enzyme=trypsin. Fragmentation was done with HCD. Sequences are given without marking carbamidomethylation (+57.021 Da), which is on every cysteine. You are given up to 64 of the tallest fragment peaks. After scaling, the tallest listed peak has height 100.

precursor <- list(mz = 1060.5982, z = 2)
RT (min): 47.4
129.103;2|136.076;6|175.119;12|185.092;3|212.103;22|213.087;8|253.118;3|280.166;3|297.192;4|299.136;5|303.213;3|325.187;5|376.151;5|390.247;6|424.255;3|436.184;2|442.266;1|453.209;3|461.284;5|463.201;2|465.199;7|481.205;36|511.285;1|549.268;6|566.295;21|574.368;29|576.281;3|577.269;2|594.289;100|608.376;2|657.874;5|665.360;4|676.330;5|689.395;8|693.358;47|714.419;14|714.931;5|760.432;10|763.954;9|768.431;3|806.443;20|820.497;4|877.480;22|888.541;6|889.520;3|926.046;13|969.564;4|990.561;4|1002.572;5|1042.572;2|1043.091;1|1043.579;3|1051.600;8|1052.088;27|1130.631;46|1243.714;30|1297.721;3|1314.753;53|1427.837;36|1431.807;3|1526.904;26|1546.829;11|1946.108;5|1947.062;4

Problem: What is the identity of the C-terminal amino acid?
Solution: Arginine, symbol R.

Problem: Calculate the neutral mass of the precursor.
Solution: From (m/z − 1.00728) × 2 we get 2119.182 Da.

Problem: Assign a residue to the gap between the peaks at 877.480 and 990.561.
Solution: Taking the difference yields 113.081, in agreement with leucine or isoleucine (L/I), residue mass 113.084.

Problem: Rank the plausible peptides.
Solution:
- [Gln->pyro-Glu]-QASPNIVIALAGNKADLASKR [high, 99%]

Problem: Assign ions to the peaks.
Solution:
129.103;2 [unknown]|136.076;6 [unknown]|175.119;12 [y1]|185.092;3 [SP internal]|212.103;22 [PN internal]|213.087;8 [unknown]|253.118;3 [unknown]|280.166;3 [unknown]|297.192;4 [unknown]|299.136;5 [SPN internal]|303.213;3 [y2]|325.187;5 [PNI internal]|376.151;5 [unknown]|390.247;6 [y3]|424.255;3 [PNIV internal]|436.184;2 [unknown]|442.266;1 [unknown]|453.209;3 [a5]|461.284;5 [y4]|463.201;2 [unknown]|465.199;7 [unknown]|481.205;36 [b5]|511.285;1 [unknown]|549.268;6 [unknown]|566.295;21 [a6]|574.368;29 [y5]|576.281;3 [b6-H2O]|577.269;2 [b6-NH3]|594.289;100 [b6]|608.376;2 [PNIVIA internal]|657.874;5 [y13²⁺]|665.360;4 [a7]|676.330;5 [b7-NH3]|689.395;8 [y6]|693.358;47 [b7]|714.419;14 [y14²⁺]|714.931;5 [unknown]|760.432;10 [y7]|763.954;9 [y15²⁺]|768.431;3 [unknown]|806.443;20 [b8]|820.497;4 [y16²⁺]|877.480;22 [b9]|888.541;6 [unknown]|889.520;3 [unknown]|926.046;13 [y18²⁺]|969.564;4 [y19²⁺]|990.561;4 [b10]|1002.572;5 [y9]|1042.572;2 [y10-NH3]|1043.091;1 [unknown]|1043.579;3 [y10-NH3 13C]|1051.600;8 [prec-H2O²⁺]|1052.088;27 [prec-NH3²⁺]|1130.631;46 [y11]|1243.714;30 [y12]|1297.721;3 [y13-NH3]|1314.753;53 [y13]|1427.837;36 [y14]|1431.807;3 [b15]|1526.904;26 [y15]|1546.829;11 [b16]|1946.108;5 [unknown]|1947.062;4 [unknown]